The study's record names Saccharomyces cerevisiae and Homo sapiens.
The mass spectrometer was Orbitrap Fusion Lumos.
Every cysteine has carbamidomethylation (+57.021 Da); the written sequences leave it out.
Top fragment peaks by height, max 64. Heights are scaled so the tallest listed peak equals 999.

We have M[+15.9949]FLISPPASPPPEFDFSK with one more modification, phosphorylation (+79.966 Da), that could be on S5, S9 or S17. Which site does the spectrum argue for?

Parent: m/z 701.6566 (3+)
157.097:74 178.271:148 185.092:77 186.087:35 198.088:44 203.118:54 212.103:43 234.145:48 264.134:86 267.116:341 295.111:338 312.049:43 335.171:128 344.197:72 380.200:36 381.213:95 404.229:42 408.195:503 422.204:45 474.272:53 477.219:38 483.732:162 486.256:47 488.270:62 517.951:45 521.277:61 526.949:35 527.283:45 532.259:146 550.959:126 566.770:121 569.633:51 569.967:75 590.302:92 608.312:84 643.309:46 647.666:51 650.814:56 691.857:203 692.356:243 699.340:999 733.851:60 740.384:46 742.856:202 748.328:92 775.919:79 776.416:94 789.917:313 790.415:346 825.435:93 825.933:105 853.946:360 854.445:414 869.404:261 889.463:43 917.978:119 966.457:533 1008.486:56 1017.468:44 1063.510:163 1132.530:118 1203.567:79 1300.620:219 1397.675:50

M[+15.9949]FLISPPAS[+79.9663]PPPEFDFSK, with S9 as the site. The site that agrees with b5 at 608.312 and y13^2+ at 748.328 is S9 and not S5. Modification at S9 explains y7 at 869.404, y8 at 966.457 and y9 at 1063.510; modification at S17 does not.

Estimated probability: 99%
Fragment annotation: 157.097 = int. SP-CO, 185.092 = int. SP, 234.145 = y2, 267.116 = a2, 295.111 = b2, 344.197 = b3-CH4SO, 380.200 = a3, 381.213 = y3, 408.195 = b3, 483.732 = y8^2+, 521.277 = b4, 532.259 = y9^2+, 566.770 = y10-H3PO4^2+, 590.302 = b5-H2O, 608.312 = b5, 643.309 = y5, 650.814 = y12-H3PO4^2+, 699.340 = y13-H3PO4^2+, 742.856 = y14-H3PO4^2+, 748.328 = y13^2+, 869.404 = y7, 966.457 = y8, 1063.510 = y9, 1132.530 = y10-H3PO4, 1203.567 = y11-H3PO4, 1300.620 = y12-H3PO4, 1397.675 = y13-H3PO4